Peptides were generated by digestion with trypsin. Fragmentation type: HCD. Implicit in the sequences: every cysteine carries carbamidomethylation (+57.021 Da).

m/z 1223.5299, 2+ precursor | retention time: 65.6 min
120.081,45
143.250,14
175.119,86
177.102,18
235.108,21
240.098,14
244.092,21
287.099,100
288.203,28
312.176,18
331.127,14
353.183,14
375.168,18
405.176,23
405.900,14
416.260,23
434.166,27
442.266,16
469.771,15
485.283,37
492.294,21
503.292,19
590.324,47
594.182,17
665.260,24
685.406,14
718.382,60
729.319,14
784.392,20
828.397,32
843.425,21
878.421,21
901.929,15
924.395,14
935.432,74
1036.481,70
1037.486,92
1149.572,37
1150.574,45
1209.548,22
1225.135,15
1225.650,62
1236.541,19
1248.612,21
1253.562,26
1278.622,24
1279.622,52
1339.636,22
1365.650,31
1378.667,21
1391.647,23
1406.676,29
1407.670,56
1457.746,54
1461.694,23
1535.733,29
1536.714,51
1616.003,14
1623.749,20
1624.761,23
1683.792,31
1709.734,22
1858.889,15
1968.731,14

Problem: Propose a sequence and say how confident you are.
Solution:
1. [+43.0058]-GEGFSDQFEQEITGCGASSGALR (prob. 99%)

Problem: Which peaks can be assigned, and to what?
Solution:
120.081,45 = immonium F
143.250,14 = ?
175.119,86 = y1
177.102,18 = ?
235.108,21 = ?
240.098,14 = ?
244.092,21 = ?
287.099,100 = b3
288.203,28 = y2
312.176,18 = ?
331.127,14 = int(SDQ)
353.183,14 = ?
375.168,18 = ?
405.176,23 = int(QFE)
405.900,14 = ?
416.260,23 = y4
434.166,27 = b4
442.266,16 = ?
469.771,15 = ?
485.283,37 = y5-H2O
492.294,21 = ?
503.292,19 = y5
590.324,47 = y6
594.182,17 = ?
665.260,24 = ?
685.406,14 = ?
718.382,60 = y8
729.319,14 = ?
784.392,20 = ?
828.397,32 = ?
843.425,21 = ?
878.421,21 = y9
901.929,15 = ?
924.395,14 = ?
935.432,74 = y10
1036.481,70 = y11
1037.486,92 = ?
1149.572,37 = y12
1150.574,45 = y12 13C
1209.548,22 = ?
1225.135,15 = ?
1225.650,62 = ?
1236.541,19 = ?
1248.612,21 = ?
1253.562,26 = ?
1278.622,24 = y13
1279.622,52 = ?
1339.636,22 = ?
1365.650,31 = ?
1378.667,21 = ?
1391.647,23 = ?
1406.676,29 = y14
1407.670,56 = ?
1457.746,54 = ?
1461.694,23 = ?
1535.733,29 = y15
1536.714,51 = ?
1616.003,14 = ?
1623.749,20 = ?
1624.761,23 = ?
1683.792,31 = ?
1709.734,22 = ?
1858.889,15 = ?
1968.731,14 = ?